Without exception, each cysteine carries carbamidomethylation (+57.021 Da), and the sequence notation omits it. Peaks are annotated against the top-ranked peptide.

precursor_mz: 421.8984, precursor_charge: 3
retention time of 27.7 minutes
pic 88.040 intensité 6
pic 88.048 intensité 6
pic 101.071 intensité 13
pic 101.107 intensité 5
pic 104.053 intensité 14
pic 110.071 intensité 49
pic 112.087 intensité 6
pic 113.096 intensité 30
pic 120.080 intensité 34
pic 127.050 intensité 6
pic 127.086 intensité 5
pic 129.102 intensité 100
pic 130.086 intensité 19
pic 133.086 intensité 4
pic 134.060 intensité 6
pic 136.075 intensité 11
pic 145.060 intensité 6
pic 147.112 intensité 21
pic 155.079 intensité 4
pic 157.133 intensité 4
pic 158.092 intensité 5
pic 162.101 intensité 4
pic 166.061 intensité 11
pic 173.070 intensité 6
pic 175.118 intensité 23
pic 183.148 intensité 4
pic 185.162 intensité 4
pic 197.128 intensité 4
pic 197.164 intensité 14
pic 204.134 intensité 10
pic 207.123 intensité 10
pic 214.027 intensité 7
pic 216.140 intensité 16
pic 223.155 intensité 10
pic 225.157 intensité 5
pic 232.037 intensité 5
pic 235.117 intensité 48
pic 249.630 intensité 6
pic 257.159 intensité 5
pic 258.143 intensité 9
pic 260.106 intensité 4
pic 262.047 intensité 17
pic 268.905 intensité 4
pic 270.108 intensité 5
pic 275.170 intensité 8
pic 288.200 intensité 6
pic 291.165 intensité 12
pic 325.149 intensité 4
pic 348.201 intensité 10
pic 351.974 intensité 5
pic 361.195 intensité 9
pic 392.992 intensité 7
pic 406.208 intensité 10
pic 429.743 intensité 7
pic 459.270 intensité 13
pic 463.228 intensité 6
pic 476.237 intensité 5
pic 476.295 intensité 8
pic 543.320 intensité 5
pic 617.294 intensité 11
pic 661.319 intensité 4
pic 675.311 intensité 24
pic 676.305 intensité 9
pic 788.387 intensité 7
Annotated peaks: 147.11 y1 +K | 275.17 y2 +Q | 406.21 y3 +M | 675.31 y6 +GPD | 788.39 y7 +I | 463.23 y8 2+ +H | 476.30 b4 | 429.74 b8 2+ | 129.10 y1-H2O | 130.09 y1-NH3 | 257.16 y2-H2O | 258.14 y2-NH3 | 225.16 b2-NH3 | 459.27 b4-NH3 | 101.11 a1 | 270.11 internal GPD | 348.20 internal IPH | 88.04 imm D | 101.07 imm Q | 104.05 imm M | 110.07 imm H
Peptide call: KIPHIGPDMQK
Certainty: 99%
Not ruled out: none in contention
Modified residues: none
Monoisotopic mass: 1262.6805 Da
Mass error: -5.7 ppm
Matched intensity: 46%
Bonds covered: 6 of 10
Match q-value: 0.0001
From protein: 1-deoxy-D-xylulose-5-phosphate synthase (dxs, A0A0K2G973)
Species: Nitrospira moscoviensis

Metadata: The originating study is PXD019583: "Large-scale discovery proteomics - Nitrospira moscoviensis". Sample: Nitrospira moscoviensis. Experimental condition: run type: fraction series; strain: M-1; genome: NZ_CP011801.1; material: cells; medium: NOB mineral salts medium with nitrite; setting: membrane bioreactor, steady state; extract: soluble protein fraction, high pH reversed-phase fractionated; fraction: high pH fraction 4. The digestion used trypsin. The mass spectrometer was Q Exactive.